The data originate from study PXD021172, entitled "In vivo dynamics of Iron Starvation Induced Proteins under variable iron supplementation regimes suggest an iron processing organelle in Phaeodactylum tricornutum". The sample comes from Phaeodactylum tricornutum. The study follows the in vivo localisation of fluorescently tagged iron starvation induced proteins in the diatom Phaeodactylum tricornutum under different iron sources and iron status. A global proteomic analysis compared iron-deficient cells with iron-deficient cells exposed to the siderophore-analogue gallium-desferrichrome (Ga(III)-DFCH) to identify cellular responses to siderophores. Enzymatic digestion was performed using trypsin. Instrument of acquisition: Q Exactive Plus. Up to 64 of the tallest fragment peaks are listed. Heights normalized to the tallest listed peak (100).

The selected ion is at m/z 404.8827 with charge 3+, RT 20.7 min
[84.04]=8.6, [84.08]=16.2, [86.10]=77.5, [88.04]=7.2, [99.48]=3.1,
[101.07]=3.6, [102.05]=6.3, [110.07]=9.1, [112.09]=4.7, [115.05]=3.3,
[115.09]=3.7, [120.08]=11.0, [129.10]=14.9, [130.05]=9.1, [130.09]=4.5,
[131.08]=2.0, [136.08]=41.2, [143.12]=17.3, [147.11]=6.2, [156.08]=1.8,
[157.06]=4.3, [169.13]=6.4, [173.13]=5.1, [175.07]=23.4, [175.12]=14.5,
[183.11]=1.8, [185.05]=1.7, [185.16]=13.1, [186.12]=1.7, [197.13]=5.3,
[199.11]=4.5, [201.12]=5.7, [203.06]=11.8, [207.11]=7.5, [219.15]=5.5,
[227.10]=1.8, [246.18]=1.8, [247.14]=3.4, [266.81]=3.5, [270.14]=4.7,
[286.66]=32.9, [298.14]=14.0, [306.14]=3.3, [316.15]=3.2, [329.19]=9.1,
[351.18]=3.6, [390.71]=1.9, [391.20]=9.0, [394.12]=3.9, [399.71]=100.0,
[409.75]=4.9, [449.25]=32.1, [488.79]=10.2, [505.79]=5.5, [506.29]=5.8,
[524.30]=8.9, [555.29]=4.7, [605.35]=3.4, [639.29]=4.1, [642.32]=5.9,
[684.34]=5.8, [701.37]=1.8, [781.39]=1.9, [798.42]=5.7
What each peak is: 175.12 y1, 329.19 y3, 286.66 y5²⁺, 701.37 y6, 351.18 y6²⁺, 798.42 y7, 399.71 y7²⁺, 449.25 y8²⁺, 505.79 y9²⁺, 203.06 b2, 316.15 b3, 555.29 y5-NH3, 684.34 y6-NH3, 781.39 y7-NH3, 390.71 y7-H2O²⁺, 391.20 y7-NH3²⁺, 185.05 b2-H2O, 298.14 b3-H2O, 88.04 a1, 175.07 a2, 169.13 int VP-CO, 173.13 int SL-CO, 183.11 int SL-H2O, 197.13 int VP, 199.11 int PE-CO, 201.12 int SL, 227.10 int PE, 84.04 E-H2O immonium, 86.10 L/I immonium, 102.05 E immonium, 112.09 R-NH3 immonium, 506.29 y9²⁺ iso1
Candidate sequences:
1) DSLVPESRPGR (prob. 0.99)
PTMs: none
Formula: C50H85N17O18
Precursor error: +0.3 ppm
Matched intensity: 64%
Backbone bonds with an ion: 7 of 10
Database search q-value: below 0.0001
Neutral mass: 1211.626 Da
Residues whose order the peaks leave open: D1-S2, S7-R8, P9-G10